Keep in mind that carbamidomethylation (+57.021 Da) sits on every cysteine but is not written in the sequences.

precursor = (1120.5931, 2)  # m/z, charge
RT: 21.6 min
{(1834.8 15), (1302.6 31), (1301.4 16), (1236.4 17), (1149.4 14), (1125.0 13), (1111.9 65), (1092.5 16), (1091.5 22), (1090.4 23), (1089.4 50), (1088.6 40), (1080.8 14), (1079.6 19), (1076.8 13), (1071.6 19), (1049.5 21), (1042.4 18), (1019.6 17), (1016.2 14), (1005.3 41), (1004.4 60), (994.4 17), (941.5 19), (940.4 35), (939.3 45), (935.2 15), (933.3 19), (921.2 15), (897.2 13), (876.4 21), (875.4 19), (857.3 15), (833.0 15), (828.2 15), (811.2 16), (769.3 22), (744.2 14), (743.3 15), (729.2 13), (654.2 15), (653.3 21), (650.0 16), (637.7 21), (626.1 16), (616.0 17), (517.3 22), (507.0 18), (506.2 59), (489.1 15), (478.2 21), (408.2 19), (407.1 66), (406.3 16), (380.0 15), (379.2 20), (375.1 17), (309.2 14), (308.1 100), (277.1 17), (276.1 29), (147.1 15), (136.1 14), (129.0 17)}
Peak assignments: 147.1: y1 +K, 276.1: y2 +E, 375.1: y3 +V, 1004.4: y8, 1091.5: y9 +S, 308.1: b3 +LGH, 407.1: b4 +V, 506.2: b5 +V, 653.3: b6 +M[Oxidation], 811.2: b8 +GT, 939.3: b9 +Q, 1149.4: b11 +PL, 1236.4: b12 +S, 129.0: y1-H2O, 379.2: a4, 478.2: a5, 1111.9: parent-H2O++, 136.1: Y immonium, 408.2: b4 M+1, 507.0: b5 M+1, 1005.3: y8 M+1, 1092.5: y9 M+1
Rank 1: LGHVVM[Oxidation]GTQPLSPYQQLVEK (confidence 99%)
Modifications: oxidation on M6
Chemical formula: C100H162N26O30S
Explained intensity: 47%
Protein: Eukaryotic translation initiation factor 3 subunit E (eIF3e, O77410)
Protein's organism: Drosophila melanogaster
Precursor neutral mass: 2239.172 Da
Stretches of unproven order: L1-H3, G7-T8, P10-L11, P13-L17

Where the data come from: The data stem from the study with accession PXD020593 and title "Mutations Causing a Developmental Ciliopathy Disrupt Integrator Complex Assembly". Species in the dataset: Drosophila melanogaster and Homo sapiens. Recorded for this sample: strain: S2. Proteins were subjected to digestion with trypsin. Spectra were acquired on Orbitrap Fusion. Fragment m/z values are accurate only to about 0.5.